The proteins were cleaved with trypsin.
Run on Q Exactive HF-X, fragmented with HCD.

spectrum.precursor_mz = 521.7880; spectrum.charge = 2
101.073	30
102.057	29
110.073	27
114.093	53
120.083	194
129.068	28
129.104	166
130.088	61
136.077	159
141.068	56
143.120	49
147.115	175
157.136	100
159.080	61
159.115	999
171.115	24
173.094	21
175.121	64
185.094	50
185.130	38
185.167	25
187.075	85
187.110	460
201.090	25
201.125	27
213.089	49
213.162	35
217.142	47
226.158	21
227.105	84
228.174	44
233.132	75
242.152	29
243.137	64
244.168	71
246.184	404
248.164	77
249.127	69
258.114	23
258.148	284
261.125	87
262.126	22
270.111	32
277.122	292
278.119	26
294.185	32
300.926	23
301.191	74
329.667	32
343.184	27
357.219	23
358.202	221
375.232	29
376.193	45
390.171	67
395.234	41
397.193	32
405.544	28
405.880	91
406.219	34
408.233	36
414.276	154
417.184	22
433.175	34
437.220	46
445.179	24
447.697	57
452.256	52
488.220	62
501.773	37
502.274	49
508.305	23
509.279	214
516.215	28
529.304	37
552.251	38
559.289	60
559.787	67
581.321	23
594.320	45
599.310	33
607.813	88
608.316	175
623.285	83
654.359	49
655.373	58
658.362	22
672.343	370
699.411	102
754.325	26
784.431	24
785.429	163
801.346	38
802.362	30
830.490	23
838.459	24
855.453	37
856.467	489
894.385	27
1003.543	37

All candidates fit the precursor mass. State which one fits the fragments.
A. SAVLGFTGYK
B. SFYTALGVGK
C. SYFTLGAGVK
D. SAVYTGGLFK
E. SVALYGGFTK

Option E.

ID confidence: confident
Ion assignments:
120.083 Imm-F
129.104 y1-H2O
130.088 y1-NH3
136.077 Imm-Y
143.120 VA-CO internal
147.115 y1
157.136 AL-CO internal
159.115 a2
171.115 VA internal
185.130 AL internal
187.110 b2
248.164 y2
249.127 FT internal
258.148 b3
278.119 YGG internal
395.234 y3
452.256 y4
509.279 y5
672.343 y6
785.429 y7
838.459 y8-H2O
856.467 y8